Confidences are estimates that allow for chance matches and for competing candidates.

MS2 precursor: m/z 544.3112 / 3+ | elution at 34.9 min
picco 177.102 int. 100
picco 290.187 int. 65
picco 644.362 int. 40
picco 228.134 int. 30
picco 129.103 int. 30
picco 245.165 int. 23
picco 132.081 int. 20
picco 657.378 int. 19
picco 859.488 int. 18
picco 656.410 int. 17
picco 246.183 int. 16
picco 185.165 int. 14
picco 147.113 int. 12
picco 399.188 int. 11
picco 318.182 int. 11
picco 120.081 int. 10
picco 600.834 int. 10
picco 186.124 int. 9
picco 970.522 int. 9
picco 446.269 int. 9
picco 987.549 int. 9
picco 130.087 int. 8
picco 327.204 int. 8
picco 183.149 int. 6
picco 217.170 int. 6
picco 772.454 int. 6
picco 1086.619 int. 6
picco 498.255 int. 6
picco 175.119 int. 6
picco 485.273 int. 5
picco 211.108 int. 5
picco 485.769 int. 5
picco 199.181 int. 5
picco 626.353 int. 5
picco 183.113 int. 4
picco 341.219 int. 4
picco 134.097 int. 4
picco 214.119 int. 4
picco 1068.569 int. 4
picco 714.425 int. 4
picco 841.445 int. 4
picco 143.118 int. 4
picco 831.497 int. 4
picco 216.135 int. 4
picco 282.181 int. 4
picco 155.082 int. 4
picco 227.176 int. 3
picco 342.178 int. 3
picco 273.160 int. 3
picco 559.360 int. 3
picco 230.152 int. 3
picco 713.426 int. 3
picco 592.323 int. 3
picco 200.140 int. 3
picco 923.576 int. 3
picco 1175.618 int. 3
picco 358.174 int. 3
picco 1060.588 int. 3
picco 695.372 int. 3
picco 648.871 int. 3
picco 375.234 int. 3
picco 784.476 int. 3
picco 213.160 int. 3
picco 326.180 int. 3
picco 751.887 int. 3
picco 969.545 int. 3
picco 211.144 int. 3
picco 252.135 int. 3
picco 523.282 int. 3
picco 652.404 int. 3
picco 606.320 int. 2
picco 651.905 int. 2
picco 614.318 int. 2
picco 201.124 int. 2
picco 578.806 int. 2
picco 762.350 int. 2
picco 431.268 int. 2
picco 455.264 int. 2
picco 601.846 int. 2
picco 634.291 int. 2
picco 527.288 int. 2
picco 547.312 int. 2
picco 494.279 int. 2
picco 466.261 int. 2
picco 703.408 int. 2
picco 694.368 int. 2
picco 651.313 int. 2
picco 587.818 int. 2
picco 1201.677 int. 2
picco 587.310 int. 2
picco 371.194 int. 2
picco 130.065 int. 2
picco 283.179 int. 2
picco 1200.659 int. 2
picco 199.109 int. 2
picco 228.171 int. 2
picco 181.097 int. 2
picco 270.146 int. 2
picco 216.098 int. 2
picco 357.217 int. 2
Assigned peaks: 177.102 -> a1 | 290.187 -> a2 | 644.362 -> y6 | 228.134 -> internal-LN | 129.103 -> y1-H2O | 657.378 -> y12²⁺ | 859.488 -> y8 | 246.183 -> y2 | 147.113 -> y1 | 399.188 -> internal-PTAE | 318.182 -> b2 | 120.081 -> imm F | 600.834 -> y11²⁺ | 186.124 -> internal-NV-CO | 970.522 -> b8-NH3 | 446.269 -> y4 | 987.549 -> b8 | 130.087 -> y1-NH3 | 327.204 -> internal-LNV | 772.454 -> y7 | 1086.619 -> y10 | 498.255 -> internal-PTAEV | 485.273 -> b8-H2O²⁺ | 485.769 -> b8-NH3²⁺ | 199.181 -> internal-IL-CO | 626.353 -> y6-H2O | 341.219 -> internal-ILN | 214.119 -> internal-NV | 841.445 -> b7-H2O | 216.135 -> internal-SK | 227.176 -> internal-IL | 342.178 -> internal-NVQ | 592.323 -> y11-NH3²⁺ | 200.140 -> internal-LN-CO | 648.871 -> y12-NH3²⁺ | 969.545 -> b8-H2O | 252.135 -> internal-PTA-H2O | 431.268 -> b3 | 455.264 -> internal-LNVQ | 547.312 -> y5 | 494.279 -> b8²⁺ | 1200.659 -> y11 | 199.109 -> internal-PT | 228.171 -> y2-H2O | 181.097 -> internal-PT-H2O | 270.146 -> internal-PTA | 216.098 -> internal-QS | 357.217 -> y3-H2O
Candidate: (cam)-FILNVQSKPTAEVK
ID confidence: 0.70
Neutral mass: 1629.912 Da

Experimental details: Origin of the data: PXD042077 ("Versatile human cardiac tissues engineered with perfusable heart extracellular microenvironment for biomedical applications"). Sample organism: Sus scrofa domesticus. Sample conditions: material: decellularized heart extracellular matrix hydrogel. Proteins were subjected to digestion with trypsin. Data were collected with HCD fragmentation on Q Exactive HF.